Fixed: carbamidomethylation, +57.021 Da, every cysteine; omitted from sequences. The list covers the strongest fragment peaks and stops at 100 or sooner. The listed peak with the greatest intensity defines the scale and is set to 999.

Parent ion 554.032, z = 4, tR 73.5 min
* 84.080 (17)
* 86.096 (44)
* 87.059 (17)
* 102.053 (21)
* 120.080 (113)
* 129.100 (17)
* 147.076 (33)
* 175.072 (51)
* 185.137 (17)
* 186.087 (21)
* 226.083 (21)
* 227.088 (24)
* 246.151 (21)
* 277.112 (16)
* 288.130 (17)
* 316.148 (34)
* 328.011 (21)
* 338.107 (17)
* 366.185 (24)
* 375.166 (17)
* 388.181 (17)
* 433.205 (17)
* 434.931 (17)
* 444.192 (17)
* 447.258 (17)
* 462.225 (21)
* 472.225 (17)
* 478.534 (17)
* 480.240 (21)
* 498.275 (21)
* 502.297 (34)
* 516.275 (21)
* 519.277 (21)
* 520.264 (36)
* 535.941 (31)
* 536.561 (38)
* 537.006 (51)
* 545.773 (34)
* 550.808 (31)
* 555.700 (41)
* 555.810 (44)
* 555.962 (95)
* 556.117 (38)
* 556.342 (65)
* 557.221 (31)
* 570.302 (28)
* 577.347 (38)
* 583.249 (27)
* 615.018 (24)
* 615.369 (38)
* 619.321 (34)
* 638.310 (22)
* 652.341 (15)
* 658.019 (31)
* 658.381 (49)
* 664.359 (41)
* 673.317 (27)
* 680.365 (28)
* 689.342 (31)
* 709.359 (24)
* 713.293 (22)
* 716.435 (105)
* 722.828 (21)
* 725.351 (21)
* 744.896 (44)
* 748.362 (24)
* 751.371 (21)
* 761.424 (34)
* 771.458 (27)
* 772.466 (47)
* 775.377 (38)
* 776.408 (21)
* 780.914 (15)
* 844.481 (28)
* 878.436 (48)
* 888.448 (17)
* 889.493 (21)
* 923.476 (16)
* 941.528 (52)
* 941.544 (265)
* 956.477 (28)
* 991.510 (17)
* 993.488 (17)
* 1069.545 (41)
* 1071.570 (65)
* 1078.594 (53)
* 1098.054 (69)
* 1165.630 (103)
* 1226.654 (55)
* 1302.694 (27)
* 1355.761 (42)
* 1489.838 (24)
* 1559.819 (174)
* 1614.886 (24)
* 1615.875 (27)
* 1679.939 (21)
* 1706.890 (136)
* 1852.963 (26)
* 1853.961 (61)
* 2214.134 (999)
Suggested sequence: SSNAFFASVHSHPQTLDVLR (very high, 99%)
Modifications: none; Chemical formula: C98H149N29O30; Matched intensity: 28%; Bonds covered: 13 of 19; Source protein: Glycine dehydrogenase (decarboxylating) (gcvP, A0A4Y9TJI7); Protein positions: 166-185; Species: Pseudomonas fluorescens
Peaks accounted for:
ion	m/z
y_8	941.54
y_14	1559.82
y_15	1706.89
imm. F	120.08
y_6	716.44
y_10	1165.63
y_16	1853.96
y_9	1078.59
b_2	175.07
imm. L/I	86.10
y_13^2	744.90
y_4	502.30
a_2	147.08
y_7	844.48
y_18^3	680.37
y_11	1302.69
y_19^3	709.36

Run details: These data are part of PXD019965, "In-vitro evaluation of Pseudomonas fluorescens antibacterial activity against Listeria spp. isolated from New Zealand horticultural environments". The sample was obtained from Pseudomonas fluorescens. Pseudomonas fluorescens isolates from an apple packhouse that inhibit Listeria on solid media were profiled by whole-cell lysate proteomics to compare secretion system proteins, especially the type VI secretion system, among strains. Four strains were analysed. The proteins had been digested by trypsin. The spectra were recorded on TripleTOF 6600.